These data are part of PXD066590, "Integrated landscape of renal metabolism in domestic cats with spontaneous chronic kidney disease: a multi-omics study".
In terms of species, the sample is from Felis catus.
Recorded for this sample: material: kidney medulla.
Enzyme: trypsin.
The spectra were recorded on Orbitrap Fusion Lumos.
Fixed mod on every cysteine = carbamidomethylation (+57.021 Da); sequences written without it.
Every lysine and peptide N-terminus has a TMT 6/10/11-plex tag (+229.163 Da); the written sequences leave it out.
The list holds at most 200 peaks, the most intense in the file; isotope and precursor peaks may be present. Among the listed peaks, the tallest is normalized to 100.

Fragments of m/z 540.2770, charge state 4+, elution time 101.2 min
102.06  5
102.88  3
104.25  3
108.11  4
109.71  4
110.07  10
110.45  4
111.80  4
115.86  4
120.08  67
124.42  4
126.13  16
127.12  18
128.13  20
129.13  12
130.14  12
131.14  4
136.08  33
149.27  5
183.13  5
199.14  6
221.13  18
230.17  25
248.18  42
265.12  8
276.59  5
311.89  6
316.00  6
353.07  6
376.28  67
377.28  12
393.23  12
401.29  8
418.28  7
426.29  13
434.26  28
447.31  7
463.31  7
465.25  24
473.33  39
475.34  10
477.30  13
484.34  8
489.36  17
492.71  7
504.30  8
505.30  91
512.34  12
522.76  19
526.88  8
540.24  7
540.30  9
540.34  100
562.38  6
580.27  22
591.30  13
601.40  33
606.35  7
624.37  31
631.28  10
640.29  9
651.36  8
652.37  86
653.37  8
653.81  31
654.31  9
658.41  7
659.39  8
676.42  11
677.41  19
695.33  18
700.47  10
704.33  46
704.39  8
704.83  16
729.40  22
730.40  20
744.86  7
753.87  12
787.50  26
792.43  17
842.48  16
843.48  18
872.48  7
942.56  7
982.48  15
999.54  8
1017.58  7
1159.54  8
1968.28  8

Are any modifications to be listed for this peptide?
No modification to report.

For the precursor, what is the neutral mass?
From (m/z − 1.00728) × 4 we get 2157.079 Da.

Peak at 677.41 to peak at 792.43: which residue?
Here the gap is 115.02, a match for aspartate (D) with its residue mass of 115.03.

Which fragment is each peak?
y1 at 376.28 | y4 at 677.41 | y5 at 792.43 | y6++ at 465.25 | y7++ at 522.76 | y8 at 1159.54 | y8++ at 580.27 | y9++ at 653.81 | y10++ at 704.33 | y11++ at 753.87 | b2 at 434.26 | b3 at 505.30 | b4 at 652.37 | y4-H2O at 659.39 | y10-H2O++ at 695.33 | y11-H2O++ at 744.86 | a3 at 477.30 | a4 at 624.37 | imm(H) at 110.07 | imm(F) at 120.08 | cleaved tag at 230.17 | reporter at 126.13 | reporter at 127.12 | reporter at 128.13 | reporter at 129.13 | reporter at 130.14 | reporter at 131.14 | y1 isotope at 377.28 | b4 isotope at 653.37 | y9++ isotope at 654.31 | y10++ isotope at 704.83

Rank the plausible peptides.
GFAFVTFDDHDSVDK 98%

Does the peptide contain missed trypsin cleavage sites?
It has none.

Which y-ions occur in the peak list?
y1, y4, y5, y6, y7, y8, y9, y10 and y11.

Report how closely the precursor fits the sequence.
Expected m/z 540.2769; deviation +0.2 ppm.